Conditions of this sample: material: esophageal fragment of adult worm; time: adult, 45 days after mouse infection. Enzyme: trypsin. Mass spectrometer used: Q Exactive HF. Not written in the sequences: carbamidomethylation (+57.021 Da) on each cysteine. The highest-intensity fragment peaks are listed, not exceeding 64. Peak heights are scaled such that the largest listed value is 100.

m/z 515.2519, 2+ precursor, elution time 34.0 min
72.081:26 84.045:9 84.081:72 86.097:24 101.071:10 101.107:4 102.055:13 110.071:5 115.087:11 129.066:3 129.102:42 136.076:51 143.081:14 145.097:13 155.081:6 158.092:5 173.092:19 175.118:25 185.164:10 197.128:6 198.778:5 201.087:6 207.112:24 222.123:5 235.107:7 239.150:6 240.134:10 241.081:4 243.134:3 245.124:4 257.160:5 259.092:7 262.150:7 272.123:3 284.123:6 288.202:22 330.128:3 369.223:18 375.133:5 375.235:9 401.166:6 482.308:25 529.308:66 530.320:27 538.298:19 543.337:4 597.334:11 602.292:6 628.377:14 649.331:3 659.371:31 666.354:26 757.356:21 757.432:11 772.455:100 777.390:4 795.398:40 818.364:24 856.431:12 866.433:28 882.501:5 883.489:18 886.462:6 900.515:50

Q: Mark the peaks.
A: y1 175.118; y2 262.150; y3 375.235; y4 538.298; y5 666.354; y6 795.398; y7 866.433; b2 235.107; y1-17 158.092; y2-17 245.124; y5-17 649.331; y6-18 777.390; a2 207.112; imm E-18 84.045; imm L/I 86.097; imm Q 101.071; imm E 102.055; imm Y 136.076

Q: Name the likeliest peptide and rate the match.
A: YAEQYLSR (very high, 99%)
Probably co-isolated: TAVCDIPPR, 2+, precursor 514.76. Ions: b2 173.092; y3 369.223; y4 482.308; y5 597.334; b7 757.356; y7 856.431